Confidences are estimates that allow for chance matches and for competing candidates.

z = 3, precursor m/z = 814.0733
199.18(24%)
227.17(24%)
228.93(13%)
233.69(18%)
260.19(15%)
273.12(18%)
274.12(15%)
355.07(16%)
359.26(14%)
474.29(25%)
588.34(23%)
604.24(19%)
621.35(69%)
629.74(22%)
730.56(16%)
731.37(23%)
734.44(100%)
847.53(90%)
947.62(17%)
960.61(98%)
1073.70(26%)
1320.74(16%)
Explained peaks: no assignments
Plausible peptides: no peptide assigned

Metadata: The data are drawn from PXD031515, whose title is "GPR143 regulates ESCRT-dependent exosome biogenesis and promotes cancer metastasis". The analysed material came from Homo sapiens. MS/MS acquired on Q Exactive.